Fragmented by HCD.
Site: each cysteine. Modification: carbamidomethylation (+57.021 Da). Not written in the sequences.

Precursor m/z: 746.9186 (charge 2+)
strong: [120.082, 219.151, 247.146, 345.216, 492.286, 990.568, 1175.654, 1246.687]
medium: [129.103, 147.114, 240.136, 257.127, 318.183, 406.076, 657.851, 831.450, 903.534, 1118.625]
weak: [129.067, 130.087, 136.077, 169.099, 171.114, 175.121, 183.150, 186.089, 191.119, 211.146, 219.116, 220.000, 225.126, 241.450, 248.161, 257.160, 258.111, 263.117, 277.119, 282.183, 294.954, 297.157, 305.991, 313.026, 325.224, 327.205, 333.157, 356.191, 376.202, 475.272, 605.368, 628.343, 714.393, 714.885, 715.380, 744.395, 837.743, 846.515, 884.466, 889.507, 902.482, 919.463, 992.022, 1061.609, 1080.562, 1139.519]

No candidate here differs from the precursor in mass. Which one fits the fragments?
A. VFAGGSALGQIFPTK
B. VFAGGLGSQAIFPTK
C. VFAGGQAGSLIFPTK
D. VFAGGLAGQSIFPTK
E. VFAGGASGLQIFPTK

Answer: E, VFAGGASGLQIFPTK. The b and y ions that match come to 12 for A, 11 for B, 11 for C, 11 for D and 14 for E.

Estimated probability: 0.99
Peak assignments:
- y1, 147.114
- y2, 248.161
- y3, 345.216
- y4, 492.286
- y5, 605.368
- y7, 846.515
- y8, 903.534
- y9, 990.568
- y10, 1061.609
- y11, 1118.625
- y12, 1175.654
- y13, 1246.687
- b2, 247.146
- b3, 318.183
- y1-H2O, 129.103
- y1-NH3, 130.087
- y3-H2O, 327.205
- a2, 219.151
- AG internal, 129.067
- GL internal, 171.114
- AGG internal, 186.089
- FA-CO internal, 191.119
- FA internal, 219.116
- AGGA internal, 257.127
- FAGG internal, 333.157
- Imm-F, 120.082